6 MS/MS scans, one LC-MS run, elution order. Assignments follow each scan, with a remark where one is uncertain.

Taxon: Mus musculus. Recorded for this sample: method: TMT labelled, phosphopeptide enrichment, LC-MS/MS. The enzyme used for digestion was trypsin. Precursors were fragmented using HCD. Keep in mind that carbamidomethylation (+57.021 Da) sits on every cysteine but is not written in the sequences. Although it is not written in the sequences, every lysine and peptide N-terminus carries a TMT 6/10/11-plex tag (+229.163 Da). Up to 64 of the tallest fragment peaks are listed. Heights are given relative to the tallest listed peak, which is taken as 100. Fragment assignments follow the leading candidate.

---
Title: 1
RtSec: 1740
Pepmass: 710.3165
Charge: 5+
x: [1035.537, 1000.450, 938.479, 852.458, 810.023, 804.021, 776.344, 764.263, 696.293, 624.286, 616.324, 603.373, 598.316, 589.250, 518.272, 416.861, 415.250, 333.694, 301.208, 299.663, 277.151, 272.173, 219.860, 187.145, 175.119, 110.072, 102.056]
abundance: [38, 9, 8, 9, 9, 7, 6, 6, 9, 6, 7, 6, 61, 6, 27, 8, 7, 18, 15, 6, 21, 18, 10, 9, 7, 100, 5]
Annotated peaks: y1 +R at 175.119 | y2 +P at 272.173 | y8 at 938.479 | y9 +P at 1035.537 | y9(2+) at 518.272 | b1 +A at 301.208 | b2 +N at 415.250 | b4 +S(+79.97)N at 696.293 | b4-98 at 598.316 | imm(E) at 102.056 | imm(H) at 110.072
Sequence: ANS(+79.97)NLT(+79.97)LTDTEHENTETDHPSSLQNHPR
Confidence: very low
Other possibilities: ANS(+79.97)NLTLTDTEHENTET(+79.97)DHPSSLQNHPR (very low); ANS(+79.97)NLTLTDT(+79.97)EHENTETDHPSSLQNHPR (very low); ANS(+79.97)NLTLTDTEHENT(+79.97)ETDHPSSLQNHPR (very low)
Same sequence; the site is what is uncertain.

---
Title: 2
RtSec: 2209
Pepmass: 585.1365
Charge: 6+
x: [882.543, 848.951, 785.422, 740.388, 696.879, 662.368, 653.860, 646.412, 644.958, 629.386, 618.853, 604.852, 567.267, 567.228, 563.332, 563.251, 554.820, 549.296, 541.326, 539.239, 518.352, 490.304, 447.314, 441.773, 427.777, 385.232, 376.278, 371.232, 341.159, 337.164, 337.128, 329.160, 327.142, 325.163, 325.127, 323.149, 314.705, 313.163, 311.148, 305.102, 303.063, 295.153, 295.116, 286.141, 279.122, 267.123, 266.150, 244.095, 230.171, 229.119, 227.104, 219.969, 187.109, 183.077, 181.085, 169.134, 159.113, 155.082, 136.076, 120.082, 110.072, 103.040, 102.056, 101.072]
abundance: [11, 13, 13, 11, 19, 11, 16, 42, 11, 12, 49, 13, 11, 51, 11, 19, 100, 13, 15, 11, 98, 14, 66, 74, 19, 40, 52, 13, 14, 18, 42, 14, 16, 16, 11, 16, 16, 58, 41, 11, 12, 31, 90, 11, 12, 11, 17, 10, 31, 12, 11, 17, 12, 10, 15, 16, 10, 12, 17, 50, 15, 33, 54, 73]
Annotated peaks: y1 +K at 376.278 | y2 +A at 447.314 | y3 +A at 518.352 | y4 +Q at 646.412 | b5(2+) at 385.232 | b6 +L at 882.543 | b6(2+) at 441.773 | b7(2+) +P at 490.304 | b8(2+) +E at 554.820 | b9(2+) +Q at 618.853 | b10(2+) +S at 662.368 | b14(2+) at 848.951 | y4-17 at 629.386 | b10-17(2+) at 653.860 | b11-18(2+) at 696.879 | b12-18(2+) at 740.388 | imm(Q) at 101.072 | imm(E) at 102.056 | tag ion at 230.171
Sequence: ARPSQLPEQSSSAQQNGSVSDIS(+79.97)PVQAAK
Confidence: low
Other possibilities: ARPSQLPEQSSSAQQNGS(+79.97)VSDISPVQAAK (very low); ARPSQLPEQSSSAQQNGSVS(+79.97)DISPVQAAK (very low); ARPSQLPEQSS(+79.97)SAQQNGSVSDISPVQAAK (very low)
Same sequence; the site is what is uncertain.

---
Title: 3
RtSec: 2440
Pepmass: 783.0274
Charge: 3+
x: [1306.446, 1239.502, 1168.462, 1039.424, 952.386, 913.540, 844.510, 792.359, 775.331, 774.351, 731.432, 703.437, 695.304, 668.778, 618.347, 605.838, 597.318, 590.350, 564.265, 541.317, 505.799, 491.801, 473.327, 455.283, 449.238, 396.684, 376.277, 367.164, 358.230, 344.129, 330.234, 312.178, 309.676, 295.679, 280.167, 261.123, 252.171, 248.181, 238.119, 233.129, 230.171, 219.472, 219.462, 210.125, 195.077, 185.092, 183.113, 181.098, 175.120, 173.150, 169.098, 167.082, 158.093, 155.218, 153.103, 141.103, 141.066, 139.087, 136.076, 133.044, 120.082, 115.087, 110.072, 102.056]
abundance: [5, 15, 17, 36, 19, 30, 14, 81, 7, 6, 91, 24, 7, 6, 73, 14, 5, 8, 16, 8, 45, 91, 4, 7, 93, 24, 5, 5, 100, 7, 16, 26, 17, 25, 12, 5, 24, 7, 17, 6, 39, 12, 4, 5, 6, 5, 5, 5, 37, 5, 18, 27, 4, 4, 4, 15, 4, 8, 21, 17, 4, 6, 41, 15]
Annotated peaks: y1 +R at 175.120 | y2 +H at 312.178 | y3 +H at 449.238 | y4 +D at 564.265 | y5 +M at 695.304 | y6 +P at 792.359 | y6(2+) at 396.684 | y7 +C at 952.386 | y8 +S at 1039.424 | y9 +E at 1168.462 | y10 +A at 1239.502 | y11(2+) +P at 668.778 | b1 +Q at 358.230 | b2 +P at 455.283 | b3 +Y at 618.347 | b4 +L at 731.432 | b5 +L at 844.510 | y1-17 at 158.093 | y6-18 at 774.351 | y6-17 at 775.331 | b6-98 at 913.540 | a1 at 330.234 | a3 at 590.350 | a4 at 703.437 | internal PA-28 at 141.103 | internal PA at 169.098 | internal PY-28 at 233.129 | internal PY at 261.123 | internal PMD at 344.129 | imm(E) at 102.056 | imm(H) at 110.072 | imm(C(cam)) at 133.044 | imm(Y) at 136.076 | tag ion at 230.171
Sequence: QPYLLS(+79.97)PAESCPMDHHR
Confidence: high
Calculated mass: 2346.0489 Da
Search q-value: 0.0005

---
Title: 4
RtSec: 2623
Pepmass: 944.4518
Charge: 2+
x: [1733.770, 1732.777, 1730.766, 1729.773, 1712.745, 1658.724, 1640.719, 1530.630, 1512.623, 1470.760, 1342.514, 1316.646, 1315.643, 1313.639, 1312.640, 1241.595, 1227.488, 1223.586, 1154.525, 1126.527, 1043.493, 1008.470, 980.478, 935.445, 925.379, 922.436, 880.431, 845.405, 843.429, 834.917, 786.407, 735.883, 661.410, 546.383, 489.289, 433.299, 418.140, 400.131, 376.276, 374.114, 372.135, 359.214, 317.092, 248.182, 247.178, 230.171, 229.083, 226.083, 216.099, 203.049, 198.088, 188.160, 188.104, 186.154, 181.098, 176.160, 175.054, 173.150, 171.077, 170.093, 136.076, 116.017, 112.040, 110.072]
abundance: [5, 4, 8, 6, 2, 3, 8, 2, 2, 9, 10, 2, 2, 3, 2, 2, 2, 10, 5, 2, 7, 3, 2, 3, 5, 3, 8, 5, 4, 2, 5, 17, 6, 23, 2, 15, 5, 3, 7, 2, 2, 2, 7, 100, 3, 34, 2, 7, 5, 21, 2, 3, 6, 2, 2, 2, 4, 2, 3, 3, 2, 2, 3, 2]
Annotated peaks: y1 +K at 376.276 | y2 +G at 433.299 | y3 +I at 546.383 | y4 +D at 661.410 | b11 at 1512.623 | precursor-18(2+) at 935.445 | imm(Y) at 136.076 | tag ion at 230.171
Sequence: GRSSLY(+79.97)SS(+79.97)DIGK
Confidence: very low
Other possibilities: GRSS(+79.97)LY(+79.97)SSDIGK (very low); GRS(+79.97)SLY(+79.97)SSDIGK (very low); GRSSLY(+79.97)S(+79.97)SDIGK (very low)
Same sequence; the site is what is uncertain.

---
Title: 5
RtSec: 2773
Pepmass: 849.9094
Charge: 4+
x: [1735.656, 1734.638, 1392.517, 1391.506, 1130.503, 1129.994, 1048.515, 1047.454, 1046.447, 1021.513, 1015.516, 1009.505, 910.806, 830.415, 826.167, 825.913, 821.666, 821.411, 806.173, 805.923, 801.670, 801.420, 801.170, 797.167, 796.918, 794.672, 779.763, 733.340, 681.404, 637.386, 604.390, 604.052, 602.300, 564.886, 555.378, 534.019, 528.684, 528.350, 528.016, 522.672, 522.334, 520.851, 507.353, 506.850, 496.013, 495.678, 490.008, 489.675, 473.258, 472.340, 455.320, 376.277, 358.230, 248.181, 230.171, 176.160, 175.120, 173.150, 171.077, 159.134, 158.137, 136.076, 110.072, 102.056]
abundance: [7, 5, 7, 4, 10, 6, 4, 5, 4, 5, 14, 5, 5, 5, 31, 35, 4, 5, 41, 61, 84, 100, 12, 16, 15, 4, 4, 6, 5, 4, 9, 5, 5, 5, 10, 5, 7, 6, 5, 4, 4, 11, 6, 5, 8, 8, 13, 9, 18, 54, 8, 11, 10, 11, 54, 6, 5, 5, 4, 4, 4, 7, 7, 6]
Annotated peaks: y1 +K at 376.277 | y4(2+) +PIK at 472.340 | y7(3+) +KPS(+79.97) at 522.334 | b1 +Q at 358.230 | b2 +D at 473.258 | b3 +E at 602.300 | b4 +M at 733.340 | y5-98(2+) at 506.850 | y6-98(2+) at 555.378 | b10-98 at 1391.506 | imm(E) at 102.056 | tag ion at 230.171 | y5-98(2+) 13C at 507.353 | y7(3+) 13C at 522.672 | b10-98 13C at 1392.517
Sequence: QDEMDES(+79.97)DDDLDDKPS(+79.97)PIKK
Confidence: high
Calculated mass: 3395.5904 Da
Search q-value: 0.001

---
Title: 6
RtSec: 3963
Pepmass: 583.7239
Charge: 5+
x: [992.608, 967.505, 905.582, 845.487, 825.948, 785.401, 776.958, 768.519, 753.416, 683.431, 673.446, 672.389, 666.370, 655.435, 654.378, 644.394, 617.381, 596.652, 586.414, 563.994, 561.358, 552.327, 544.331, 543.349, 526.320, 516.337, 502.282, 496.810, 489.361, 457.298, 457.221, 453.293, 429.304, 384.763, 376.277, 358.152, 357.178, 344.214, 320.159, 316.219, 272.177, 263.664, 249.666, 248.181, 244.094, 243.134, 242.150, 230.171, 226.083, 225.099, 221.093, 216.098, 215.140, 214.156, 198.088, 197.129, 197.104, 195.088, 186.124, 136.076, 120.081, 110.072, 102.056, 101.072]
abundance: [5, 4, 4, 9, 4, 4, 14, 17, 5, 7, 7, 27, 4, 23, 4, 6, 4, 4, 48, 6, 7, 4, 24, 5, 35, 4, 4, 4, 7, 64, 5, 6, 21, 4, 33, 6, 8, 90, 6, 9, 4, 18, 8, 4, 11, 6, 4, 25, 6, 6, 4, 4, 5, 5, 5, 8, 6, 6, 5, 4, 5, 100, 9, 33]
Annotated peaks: y1 +K at 376.277 | y2 +L at 489.361 | y3 +P at 586.414 | y4 +S(+79.97) at 753.416 | y6(2+) +HI at 502.282 | y9(2+) +LQS at 666.370 | y12(2+) +GYV at 825.948 | y13(3+) +H at 596.652 | b1 +N at 344.214 | b2 +L at 457.298 | b3 +S at 544.331 | b4 +Q at 672.389 | y4-98 at 655.435 | y5-98 at 768.519 | y5-98(2+) at 384.763 | y6-98 at 905.582 | y6-98(2+) at 453.293 | y7-98 at 992.608 | y7-98(2+) at 496.810 | y9-98(2+) at 617.381 | y12-98(2+) at 776.958 | y13-98(2+) at 845.487 | b3-18 at 526.320 | b4-18 at 654.378 | a1 at 316.219 | a2 at 429.304 | a3 at 516.337 | a4 at 644.394 | internal HG at 195.088 | internal SH-28 at 197.104 | internal SQ-18 at 198.088 | internal QI-28 at 214.156 | internal IE-28 at 215.140 | internal SQ at 216.098 | internal GY at 221.093 | internal SH at 225.099 | internal EN-18 at 226.083 | internal QI at 242.150 | internal IE at 243.134 | internal EN at 244.094 | internal GYV at 320.159 | internal IEN at 357.178 | internal HGY at 358.152 | internal VHGY at 457.221 | imm(Q) at 101.072 | imm(E) at 102.056 | imm(H) at 110.072 | imm(Y) at 136.076 | tag ion at 230.171
Sequence: NLSQIENVHGYVLQSHIS(+79.97)PLK
Confidence: high
Calculated mass: 2913.5519 Da